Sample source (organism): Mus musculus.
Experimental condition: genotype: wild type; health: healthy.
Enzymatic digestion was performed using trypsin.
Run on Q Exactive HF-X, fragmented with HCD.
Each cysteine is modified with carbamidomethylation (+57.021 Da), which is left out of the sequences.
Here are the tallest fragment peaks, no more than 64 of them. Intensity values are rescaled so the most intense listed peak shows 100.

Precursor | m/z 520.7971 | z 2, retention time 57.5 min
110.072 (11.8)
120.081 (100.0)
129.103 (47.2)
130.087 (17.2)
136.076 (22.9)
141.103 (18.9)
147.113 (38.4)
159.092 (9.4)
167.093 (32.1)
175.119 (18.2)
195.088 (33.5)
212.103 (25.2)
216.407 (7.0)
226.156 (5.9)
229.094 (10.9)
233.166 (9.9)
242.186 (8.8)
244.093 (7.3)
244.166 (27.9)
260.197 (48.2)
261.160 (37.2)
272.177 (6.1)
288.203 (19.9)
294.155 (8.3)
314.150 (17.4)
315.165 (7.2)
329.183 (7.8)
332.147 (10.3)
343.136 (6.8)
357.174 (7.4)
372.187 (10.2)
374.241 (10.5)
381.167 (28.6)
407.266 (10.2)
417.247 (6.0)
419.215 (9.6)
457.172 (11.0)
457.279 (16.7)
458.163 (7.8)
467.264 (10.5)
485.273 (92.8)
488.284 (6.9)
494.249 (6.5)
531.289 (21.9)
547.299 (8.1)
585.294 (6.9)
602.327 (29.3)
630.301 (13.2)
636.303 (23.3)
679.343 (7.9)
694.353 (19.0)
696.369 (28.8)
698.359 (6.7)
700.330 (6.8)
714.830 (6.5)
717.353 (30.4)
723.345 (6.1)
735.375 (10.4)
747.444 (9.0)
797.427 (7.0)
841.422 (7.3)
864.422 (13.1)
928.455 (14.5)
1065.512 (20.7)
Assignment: GHVGISFVPK, 98%
Modifications: none
Molecular formula: C49H77N13O12
Theoretical neutral mass: 1039.5815 Da
Precursor mass error: -1.7 ppm
Intensity explained: 30%
Bond coverage: 5 of 9
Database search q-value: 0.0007
Protein match: Filamin-A (Flna, Q8BTM8)
Measured neutral mass: 1039.580 Da
Peptide ends: one end was not made by the enzyme
Order taken from the database: G1-H2, G4-F7
Explained peaks: 110.072 is imm(H); 120.081 is imm(F); 129.103 is y1-18; 130.087 is y1-17; 147.113 is y1; 167.093 is a2; 195.088 is b2; 226.156 is y2-18; 244.166 is y2; 294.155 is b3; 698.359 is b7; 747.444 is y7; 797.427 is b8